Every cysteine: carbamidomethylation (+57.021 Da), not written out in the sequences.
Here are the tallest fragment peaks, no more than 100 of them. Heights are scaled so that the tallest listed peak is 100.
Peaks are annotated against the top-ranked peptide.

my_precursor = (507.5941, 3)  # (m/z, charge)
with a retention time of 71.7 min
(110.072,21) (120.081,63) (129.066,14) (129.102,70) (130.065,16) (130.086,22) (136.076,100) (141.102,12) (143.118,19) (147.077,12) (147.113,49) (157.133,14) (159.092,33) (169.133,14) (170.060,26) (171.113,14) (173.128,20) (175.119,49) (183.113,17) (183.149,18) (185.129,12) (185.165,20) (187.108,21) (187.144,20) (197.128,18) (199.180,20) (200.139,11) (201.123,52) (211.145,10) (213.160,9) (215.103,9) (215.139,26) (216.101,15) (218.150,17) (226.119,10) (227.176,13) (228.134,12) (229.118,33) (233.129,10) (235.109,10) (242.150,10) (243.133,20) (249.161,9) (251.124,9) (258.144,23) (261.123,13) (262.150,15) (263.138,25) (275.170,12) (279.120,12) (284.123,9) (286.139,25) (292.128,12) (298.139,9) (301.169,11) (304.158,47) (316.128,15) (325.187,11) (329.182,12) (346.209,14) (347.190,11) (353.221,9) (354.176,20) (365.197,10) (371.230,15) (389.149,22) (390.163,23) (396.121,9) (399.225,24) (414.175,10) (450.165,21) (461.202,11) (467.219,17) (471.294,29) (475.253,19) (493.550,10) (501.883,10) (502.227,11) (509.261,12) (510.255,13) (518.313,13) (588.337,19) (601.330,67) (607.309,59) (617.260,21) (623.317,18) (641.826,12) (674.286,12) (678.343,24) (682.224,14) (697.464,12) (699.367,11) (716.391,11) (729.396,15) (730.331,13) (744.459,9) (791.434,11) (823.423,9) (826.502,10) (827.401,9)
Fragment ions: 147.113: y(1) +K, 218.150: y(2) +A, 347.190: y(3) +E, 510.255: y(4) +Y, 607.309: y(5) +P, 304.158: y(5)++, 678.343: y(6) +A, 791.434: y(7) +L, 229.118: b(2) +VE, 389.149: b(3) +C, 617.260: b(5) +VE, 129.102: y(1)-H2O, 130.086: y(1)-NH3, 200.139: y(2)-H2O, 329.182: y(3)-H2O, 201.123: a(2), 390.163: internal PYE, 461.202: internal APYE, 136.076: imm. Y
Possible peptides:
1. VECVEILAPYEAK (confident)
Chemical formula: C68H109N15O22S | Theoretical neutral mass: 1519.7592 Da | Matched intensity: 31% | Bonds covered: 10 of 12 | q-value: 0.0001 | From protein: Kinase, NEK (GL50803_0015411, A8BH24) | Location: 658-670 | Taxon: Giardia intestinalis | Stretches of unproven order: V1-E2, V4-E5

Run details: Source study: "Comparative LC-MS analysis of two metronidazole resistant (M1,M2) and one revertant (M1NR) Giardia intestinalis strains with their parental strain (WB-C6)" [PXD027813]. Organism(s): Giardia lamblia ATCC 50803. Proteomic comparison of two UV-mutagenesis-derived, in vitro selected metronidazole-resistant Giardia intestinalis lines (M1, M2) and a spontaneous sensitive revertant (M1NR) with their parental line WB-C6, to find changes underlying metronidazole resistance. Four replicates per line were grown without metronidazole; M1 was also grown with 20 µM metronidazole. Recorded for this sample: material: trophozoite cells; medium: TYI-S-33; strain: WB-C6; genotype: parental, metronidazole sensitive. Proteins were digested with trypsin. Which instrument and fragmentation? Q Exactive Plus and HCD.